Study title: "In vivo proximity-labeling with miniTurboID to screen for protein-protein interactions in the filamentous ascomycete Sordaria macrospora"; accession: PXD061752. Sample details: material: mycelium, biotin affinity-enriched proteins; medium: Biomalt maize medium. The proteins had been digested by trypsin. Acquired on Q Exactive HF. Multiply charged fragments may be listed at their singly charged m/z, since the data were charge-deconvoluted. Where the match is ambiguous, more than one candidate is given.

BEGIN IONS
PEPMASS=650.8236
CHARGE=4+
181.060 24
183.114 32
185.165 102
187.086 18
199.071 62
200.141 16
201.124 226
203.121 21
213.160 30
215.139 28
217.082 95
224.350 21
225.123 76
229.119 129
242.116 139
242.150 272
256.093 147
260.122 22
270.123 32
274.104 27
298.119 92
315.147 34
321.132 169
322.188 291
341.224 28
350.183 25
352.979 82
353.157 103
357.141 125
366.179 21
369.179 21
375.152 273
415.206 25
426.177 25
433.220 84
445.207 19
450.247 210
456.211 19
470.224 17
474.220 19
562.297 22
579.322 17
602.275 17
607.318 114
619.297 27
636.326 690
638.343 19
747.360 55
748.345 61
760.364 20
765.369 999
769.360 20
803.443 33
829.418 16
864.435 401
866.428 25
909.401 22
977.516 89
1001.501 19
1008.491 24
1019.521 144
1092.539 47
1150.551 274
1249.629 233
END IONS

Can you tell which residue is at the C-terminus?
Arginine (R).

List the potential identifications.
LQVEHPVSEMVTGTDLVEWQFR
Probability: 99%

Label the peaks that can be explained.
{"internal VT-H2O": 183.11, "internal LV-CO": 185.17, "internal SE-H2O": 199.07, "internal VT": 201.12, "internal LV": 213.16, "internal SE": 217.08, "b2-NH3": 225.12, "internal VE": 229.12, "internal TGT-H2O": 242.12, "b2": 242.15, "internal GTD-H2O": 256.09, "internal TGT": 260.12, "internal GTD": 274.10, "internal WQ": 315.15, "y2": 322.19, "b3": 341.22, "internal VEH": 366.18, "internal TGTD": 375.15, "y3-NH3": 433.22, "y3": 450.25, "a5": 579.32, "b5": 607.32, "y4-NH3": 619.30, "y4": 636.33, "y5-H2O": 747.36, "y5-NH3": 748.35, "y5": 765.37, "b7": 803.44, "y6": 864.44, "y7": 977.52, "b9-H2O": 1001.50, "b9": 1019.52, "y8": 1092.54, "b10": 1150.55, "b11": 1249.63}

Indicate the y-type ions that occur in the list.
y2, y3, y4, y5, y6, y7 and y8.

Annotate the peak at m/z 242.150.
The peak at m/z 242.150 belongs to b2, i.e. the first 2 residues (LQ), charge 1+.